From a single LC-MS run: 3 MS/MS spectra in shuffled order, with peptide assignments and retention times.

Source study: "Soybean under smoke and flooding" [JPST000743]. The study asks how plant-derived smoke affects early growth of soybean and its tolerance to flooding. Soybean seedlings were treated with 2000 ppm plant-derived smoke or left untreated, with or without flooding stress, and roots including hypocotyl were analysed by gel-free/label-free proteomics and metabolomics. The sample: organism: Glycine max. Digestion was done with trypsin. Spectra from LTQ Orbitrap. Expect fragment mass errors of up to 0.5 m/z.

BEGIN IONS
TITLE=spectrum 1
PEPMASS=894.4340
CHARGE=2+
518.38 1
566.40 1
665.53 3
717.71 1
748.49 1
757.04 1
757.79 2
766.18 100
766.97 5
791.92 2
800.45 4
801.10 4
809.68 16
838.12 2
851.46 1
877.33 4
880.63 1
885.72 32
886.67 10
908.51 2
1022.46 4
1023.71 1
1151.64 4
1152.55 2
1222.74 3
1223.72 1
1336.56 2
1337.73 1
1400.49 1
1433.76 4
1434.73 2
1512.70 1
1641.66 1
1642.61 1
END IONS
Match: IGSPPNAENGWFEIEK
Estimated confidence: almost certain
Assignments: 518.38 [y4] | 665.53 [y5] | 851.46 [y6] | 908.51 [y7] | 1022.46 [y8] | 1151.64 [y9] | 1222.74 [y10] | 1433.76 [y12] | 766.18 [y13(2+)] | 809.68 [y14(2+)] | 566.40 [b6] | 800.45 [y14-H2O(2+)] | 885.72 [prec-H2O(2+)] | 1152.55 [y9 M+1] | 1223.72 [y10 M+1] | 1434.73 [y12 M+1]
Retention time: 42.5 min

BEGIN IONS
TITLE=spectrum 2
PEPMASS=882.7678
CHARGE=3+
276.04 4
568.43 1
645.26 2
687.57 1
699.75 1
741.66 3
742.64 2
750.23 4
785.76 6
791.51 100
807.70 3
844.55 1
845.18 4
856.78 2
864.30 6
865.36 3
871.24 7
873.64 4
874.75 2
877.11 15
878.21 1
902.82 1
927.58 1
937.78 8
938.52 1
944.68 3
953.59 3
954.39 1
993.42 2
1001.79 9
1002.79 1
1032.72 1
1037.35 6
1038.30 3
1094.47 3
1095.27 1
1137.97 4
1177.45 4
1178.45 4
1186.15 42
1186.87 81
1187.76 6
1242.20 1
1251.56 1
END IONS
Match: DC(cam)PSNAQFLDTYVHAADGTPLLIK
Estimated confidence: almost certain
Assignments: 750.23 [y14(2+)] | 807.70 [y15(2+)] | 864.30 [y16(2+)] | 937.78 [y17(2+)] | 1001.79 [y18(2+)] | 1037.35 [y19(2+)] | 1094.47 [y20(2+)] | 1186.15 [y22(2+)] | 791.51 [y22(3+)] | 276.04 [b2] | 645.26 [b6] | 953.59 [b17(2+)] | 877.11 [prec-H2O(3+)]
Retention time: 55.1 min

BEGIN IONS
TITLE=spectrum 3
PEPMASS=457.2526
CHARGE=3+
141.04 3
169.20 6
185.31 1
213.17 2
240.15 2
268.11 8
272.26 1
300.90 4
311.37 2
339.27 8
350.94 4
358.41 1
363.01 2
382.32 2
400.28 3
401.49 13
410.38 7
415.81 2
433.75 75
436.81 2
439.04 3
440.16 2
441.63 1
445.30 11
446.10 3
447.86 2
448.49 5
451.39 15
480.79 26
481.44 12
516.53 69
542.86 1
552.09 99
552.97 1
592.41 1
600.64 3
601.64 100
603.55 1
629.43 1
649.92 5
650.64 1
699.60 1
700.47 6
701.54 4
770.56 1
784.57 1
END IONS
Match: APVAAASSDSIKPR
Estimated confidence: almost certain
Assignments: 400.28 [y3] | 600.64 [y5] | 300.90 [y5(2+)] | 445.30 [y8(2+)] | 480.79 [y9(2+)] | 516.53 [y10(2+)] | 552.09 [y11(2+)] | 601.64 [y12(2+)] | 401.49 [y12(3+)] | 649.92 [y13(2+)] | 433.75 [y13(3+)] | 169.20 [b2] | 268.11 [b3] | 339.27 [b4] | 410.38 [b5] | 481.44 [b6] | 141.04 [a2] | 451.39 [prec-H2O(3+)]
Retention time: 15.5 min